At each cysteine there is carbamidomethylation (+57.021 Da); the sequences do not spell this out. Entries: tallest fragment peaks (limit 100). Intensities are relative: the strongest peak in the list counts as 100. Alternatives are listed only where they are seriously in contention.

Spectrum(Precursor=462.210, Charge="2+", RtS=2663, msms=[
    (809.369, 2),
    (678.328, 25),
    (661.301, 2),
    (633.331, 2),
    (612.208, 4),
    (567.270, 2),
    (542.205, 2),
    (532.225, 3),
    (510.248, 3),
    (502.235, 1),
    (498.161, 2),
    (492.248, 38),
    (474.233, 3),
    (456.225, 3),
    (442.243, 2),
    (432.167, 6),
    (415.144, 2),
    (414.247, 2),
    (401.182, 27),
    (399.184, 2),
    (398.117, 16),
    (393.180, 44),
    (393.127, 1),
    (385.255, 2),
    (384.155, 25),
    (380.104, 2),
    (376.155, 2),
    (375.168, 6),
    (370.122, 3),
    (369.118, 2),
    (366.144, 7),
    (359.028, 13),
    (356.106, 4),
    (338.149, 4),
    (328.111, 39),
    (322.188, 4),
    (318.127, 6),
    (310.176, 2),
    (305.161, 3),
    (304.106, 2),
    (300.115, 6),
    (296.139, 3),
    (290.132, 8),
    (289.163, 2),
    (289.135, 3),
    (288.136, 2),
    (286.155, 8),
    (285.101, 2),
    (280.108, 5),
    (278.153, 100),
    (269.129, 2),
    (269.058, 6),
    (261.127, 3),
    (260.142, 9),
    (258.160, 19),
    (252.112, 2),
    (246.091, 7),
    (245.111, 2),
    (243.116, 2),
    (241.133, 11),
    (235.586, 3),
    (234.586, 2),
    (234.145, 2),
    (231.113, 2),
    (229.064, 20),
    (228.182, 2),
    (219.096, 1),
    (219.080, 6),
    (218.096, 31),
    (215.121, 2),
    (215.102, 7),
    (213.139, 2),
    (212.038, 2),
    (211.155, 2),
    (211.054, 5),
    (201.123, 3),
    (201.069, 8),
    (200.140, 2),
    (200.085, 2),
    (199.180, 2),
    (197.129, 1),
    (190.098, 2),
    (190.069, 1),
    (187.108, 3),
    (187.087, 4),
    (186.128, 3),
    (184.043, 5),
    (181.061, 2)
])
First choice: NMWVDMK
Confidence: high, 99%
PTMs: none
Monoisotopic mass: 922.4041 Da
Backbone bonds with an ion: 5 of 6
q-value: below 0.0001
Protein match: Letm1 RBD domain-containing protein (LMXM_21_1555, E9AVE2)
Taxon: Leishmania mexicana
Marked peaks: internal VD-CO = 187.108, internal VD = 215.102, a2 = 218.096, b2-NH3 = 229.064, b2 = 246.091, internal WV-CO = 258.160, y2-H2O = 260.142, y2-NH3 = 261.127, y2 = 278.153, internal WV = 286.155, internal MW-CO = 290.132, internal MW = 318.127, y3-H2O = 375.168, y3-NH3 = 376.155, y3 = 393.180, internal WVD = 401.182, b3-NH3 = 415.144, b3 = 432.167, y4-H2O = 474.233, y4 = 492.248, internal MWVD = 532.225, y5-NH3 = 661.301, y5 = 678.328, y6 = 809.369

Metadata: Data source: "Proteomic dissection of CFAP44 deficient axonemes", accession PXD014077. The sample was obtained from Leishmania mexicana MHOM/GT/2001/U1103. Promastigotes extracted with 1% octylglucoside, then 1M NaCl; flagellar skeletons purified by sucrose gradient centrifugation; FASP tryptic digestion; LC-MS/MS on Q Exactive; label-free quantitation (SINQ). Proteins were subjected to digestion with trypsin. Setup: Q Exactive, HCD.